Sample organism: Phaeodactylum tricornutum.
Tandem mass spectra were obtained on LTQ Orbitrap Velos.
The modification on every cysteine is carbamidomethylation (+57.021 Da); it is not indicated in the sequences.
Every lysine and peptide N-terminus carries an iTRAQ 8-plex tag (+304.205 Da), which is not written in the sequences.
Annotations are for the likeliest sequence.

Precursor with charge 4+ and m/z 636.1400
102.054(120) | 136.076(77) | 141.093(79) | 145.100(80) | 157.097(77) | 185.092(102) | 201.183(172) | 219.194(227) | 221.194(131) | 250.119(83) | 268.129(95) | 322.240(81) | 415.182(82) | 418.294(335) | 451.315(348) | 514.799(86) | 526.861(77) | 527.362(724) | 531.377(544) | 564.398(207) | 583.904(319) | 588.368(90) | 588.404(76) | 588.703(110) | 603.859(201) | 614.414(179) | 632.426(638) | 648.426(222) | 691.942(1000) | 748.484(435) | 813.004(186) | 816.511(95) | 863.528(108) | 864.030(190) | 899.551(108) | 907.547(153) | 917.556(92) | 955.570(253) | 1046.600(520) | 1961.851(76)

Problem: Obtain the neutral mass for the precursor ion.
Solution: In daltons, 2540.531, from (m/z − 1.00728) × 4.

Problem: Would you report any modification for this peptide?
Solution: None.

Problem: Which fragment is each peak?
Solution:
y1: 451.315
y2: 564.398
y4^2+: 527.362
y5^2+: 583.904
y6^2+: 648.426
y7^2+: 691.942
y8^2+: 748.484
y9^2+: 813.004
y10^2+: 863.528
y12^2+: 955.570
b1: 418.294
b2: 531.377
b3: 632.426
b5: 816.511
b6: 917.556
b7: 1046.600
b3-H2O: 614.414
b6-H2O: 899.551
internal-PS-CO: 157.097
internal-PS: 185.092
internal-PSTE: 415.182
E immonium: 102.054
y10^2+ M+1: 864.030

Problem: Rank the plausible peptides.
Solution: LITPSTEISELGKLK
Est. probability: 0.99

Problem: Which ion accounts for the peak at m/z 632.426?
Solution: m/z 632.426 represents b3, namely the first 3 residues (LIT), charge 1+.

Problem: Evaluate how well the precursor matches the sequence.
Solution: -9.8 ppm, based on a calculated m/z of 636.1462.

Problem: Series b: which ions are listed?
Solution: b1, b2, b3, b5, b6 and b7.

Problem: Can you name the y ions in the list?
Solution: y1, y2, y4, y5, y6, y7, y8, y9, y10 and y12.